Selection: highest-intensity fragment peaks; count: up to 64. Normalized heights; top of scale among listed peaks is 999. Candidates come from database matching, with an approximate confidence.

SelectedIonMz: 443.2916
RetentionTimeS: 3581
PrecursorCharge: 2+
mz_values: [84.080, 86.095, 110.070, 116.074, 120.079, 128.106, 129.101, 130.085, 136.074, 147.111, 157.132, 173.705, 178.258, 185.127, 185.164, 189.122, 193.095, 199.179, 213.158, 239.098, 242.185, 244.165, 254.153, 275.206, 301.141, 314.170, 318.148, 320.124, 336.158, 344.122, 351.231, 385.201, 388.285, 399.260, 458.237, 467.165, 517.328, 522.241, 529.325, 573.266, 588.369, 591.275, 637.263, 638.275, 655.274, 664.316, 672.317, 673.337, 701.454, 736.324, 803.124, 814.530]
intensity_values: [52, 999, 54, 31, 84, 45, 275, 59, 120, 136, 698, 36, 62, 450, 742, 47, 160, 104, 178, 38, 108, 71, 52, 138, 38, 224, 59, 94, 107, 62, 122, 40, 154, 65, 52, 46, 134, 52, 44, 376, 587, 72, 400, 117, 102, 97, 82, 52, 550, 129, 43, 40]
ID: ALIAEIKK, probability 50% or ALLAEIKK, probability 50%
I/L variants: identical fragment masses.
Neutral mass: 884.569 Da
Ion assignments, taking the likeliest candidate:
84.080  Imm-K-NH3
86.095  Imm-L/I
129.101  y1-H2O
130.085  y1-NH3
147.111  y1
157.132  a2
185.127  b2
242.185  int(IK)
275.206  y2
314.170  int(IAE)
351.231  y6 2+
388.285  y3
399.260  y7-NH3 2+
517.328  y4
588.369  y5
701.454  y6
814.530  y7

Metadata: Experimental condition: organism: Saccharomyces cerevisiae. Enzyme used for proteolysis: trypsin. Fragment ions were generated by HCD.